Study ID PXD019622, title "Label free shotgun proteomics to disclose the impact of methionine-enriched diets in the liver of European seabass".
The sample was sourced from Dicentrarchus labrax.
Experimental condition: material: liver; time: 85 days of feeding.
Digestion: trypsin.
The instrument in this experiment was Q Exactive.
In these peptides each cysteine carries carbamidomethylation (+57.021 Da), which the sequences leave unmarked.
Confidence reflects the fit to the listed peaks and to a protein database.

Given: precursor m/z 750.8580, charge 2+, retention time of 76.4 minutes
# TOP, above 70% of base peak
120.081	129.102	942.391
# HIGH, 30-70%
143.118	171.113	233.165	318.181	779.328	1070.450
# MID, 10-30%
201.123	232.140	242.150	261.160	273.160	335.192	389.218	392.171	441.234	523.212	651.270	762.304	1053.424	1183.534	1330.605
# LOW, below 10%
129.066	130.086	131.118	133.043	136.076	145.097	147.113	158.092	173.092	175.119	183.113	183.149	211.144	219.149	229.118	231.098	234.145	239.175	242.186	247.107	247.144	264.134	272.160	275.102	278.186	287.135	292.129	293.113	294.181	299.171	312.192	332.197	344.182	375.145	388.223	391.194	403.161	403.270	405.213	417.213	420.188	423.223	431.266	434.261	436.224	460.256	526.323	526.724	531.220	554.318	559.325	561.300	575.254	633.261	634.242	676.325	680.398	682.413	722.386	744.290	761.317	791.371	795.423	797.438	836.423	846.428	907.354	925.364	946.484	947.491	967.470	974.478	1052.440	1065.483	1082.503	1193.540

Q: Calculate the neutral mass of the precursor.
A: The value is 1499.701 Da, the product of (m/z − 1.00728) and 2.

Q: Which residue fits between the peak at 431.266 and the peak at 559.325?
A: Measured gap 128.059 versus residue mass 128.059: a match to glutamine (Q).

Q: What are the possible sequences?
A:
- AVFLQYQQMCGR, 99%

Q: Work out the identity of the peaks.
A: Imm-F (120.081), y7 (942.391), y8 (1070.450), b3 (318.181), y6 (779.328), b2 (171.113), a2 (143.118), FL-CO internal (233.165), y5 (651.270), y9 (1183.534), y4 (523.212), y3 (392.171), y8-NH3 (1053.424), FL internal (261.160), y2 (232.140), FLQ internal (389.218), LQ internal (242.150), y10 (1330.605), y6-NH3 (762.304), y1 (175.119), Imm-Y (136.076), b4 (431.266), y5-NH3 (634.242), a4 (403.270), QYQ internal (420.188), y7-NH3 (925.364), QY internal (292.129), VF internal (247.144), y3-NH3 (375.145), y1-NH3 (158.092), b6 (722.386), Imm-C(cam) (133.043), QY-CO internal (264.134), LQY internal (405.213), VF-CO internal (219.149), b5 (559.325)

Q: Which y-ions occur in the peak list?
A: y1, y2, y3, y4, y5, y6, y7, y8, y9 and y10.